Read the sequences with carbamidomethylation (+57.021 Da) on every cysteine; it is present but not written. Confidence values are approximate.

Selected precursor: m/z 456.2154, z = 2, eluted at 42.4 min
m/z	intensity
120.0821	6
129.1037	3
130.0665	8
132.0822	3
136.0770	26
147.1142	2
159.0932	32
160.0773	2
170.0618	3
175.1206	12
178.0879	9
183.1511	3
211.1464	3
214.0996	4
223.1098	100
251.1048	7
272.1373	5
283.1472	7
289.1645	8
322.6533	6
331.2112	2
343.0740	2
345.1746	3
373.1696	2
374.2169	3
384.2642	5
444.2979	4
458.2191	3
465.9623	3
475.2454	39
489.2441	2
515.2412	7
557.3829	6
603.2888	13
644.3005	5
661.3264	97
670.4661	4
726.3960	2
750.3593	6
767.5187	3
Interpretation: SYWWNR (very likely, 90%)
Modified residues: none | Calculated mass: 910.4086 Da | Error: +8.4 ppm | Matched intensity: 75% | Backbone bonds with an ion: 4 of 5 | Taxon: Homo sapiens | Observed mass: 910.416 Da
Ion assignments: 136.0770: imm. Y | 159.0932: imm. W | 175.1206: y1 | 223.1098: a2 | 251.1048: b2 | 272.1373: y2-NH3 | 289.1645: y2 | 322.6533: y4-NH3++ | 345.1746: int. WW-CO | 373.1696: int. WW | 458.2191: y3-NH3 | 475.2454: y3 | 644.3005: y4-NH3 | 661.3264: y4

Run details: Taxon: Homo sapiens. The data were collected using HCD fragmentation.